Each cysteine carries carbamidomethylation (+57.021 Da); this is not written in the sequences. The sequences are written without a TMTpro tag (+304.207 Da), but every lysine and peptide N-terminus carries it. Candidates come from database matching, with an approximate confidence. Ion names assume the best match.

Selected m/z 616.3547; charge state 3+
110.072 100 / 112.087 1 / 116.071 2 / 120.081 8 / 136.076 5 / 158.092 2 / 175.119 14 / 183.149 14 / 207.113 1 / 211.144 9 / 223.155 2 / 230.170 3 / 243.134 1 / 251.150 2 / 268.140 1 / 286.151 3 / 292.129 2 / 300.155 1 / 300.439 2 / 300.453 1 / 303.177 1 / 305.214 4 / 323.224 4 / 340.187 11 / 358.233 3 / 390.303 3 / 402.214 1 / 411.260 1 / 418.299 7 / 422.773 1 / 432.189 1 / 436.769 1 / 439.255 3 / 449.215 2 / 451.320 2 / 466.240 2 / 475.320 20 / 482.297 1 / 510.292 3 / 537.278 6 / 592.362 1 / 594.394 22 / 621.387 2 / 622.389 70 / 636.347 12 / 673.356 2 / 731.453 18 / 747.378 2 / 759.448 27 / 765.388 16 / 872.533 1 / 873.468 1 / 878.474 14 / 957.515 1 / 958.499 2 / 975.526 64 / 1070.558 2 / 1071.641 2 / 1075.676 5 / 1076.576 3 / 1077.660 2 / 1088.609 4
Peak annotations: 110.072: immonium H, 112.087: immonium R-NH3, 120.081: immonium F, 136.076: immonium Y, 158.092: y1-NH3, 175.119: y1, 183.149: internal LP-CO, 211.144: internal LP, 223.155: internal HL-CO, 243.134: internal LE, 251.150: internal HL, 286.151: y2-NH3, 292.129: internal YQ, 300.155: internal EVA, 303.177: y2, 305.214: whole tag, 340.187: internal PLE, 390.303: a1, 418.299: b1, 436.769: b5²⁺, 439.255: internal PLEV, 449.215: y3-NH3, 466.240: y3, 475.320: b2, 510.292: internal PLEVA, 537.278: y4, 594.394: a3, 622.389: b3, 636.347: y5, 673.356: internal PLEVAY, 731.453: a4, 747.378: y6-H2O, 759.448: b4, 765.388: y6, 872.533: b5, 878.474: y7, 957.515: y8-H2O, 958.499: y8-NH3, 975.526: y8, 1088.609: y9
Suggested sequence: LGFHLPLEVAYQR (very high)
Modified residues: only the fixed ones; Molecular formula: C81[13C]7H136N20[15N]2O21; Precursor mass error: -0.2 ppm; Explained intensity: 92%; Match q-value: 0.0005; Precursor neutral mass: 1846.042 Da

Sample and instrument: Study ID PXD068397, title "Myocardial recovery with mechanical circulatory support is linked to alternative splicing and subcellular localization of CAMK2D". Sample from Homo sapiens. Proteolysis: trypsin. The mass spectrometer used for acquisition was Q Exactive HF-X. Charge deconvolution was applied to those fragments whose charge was readable.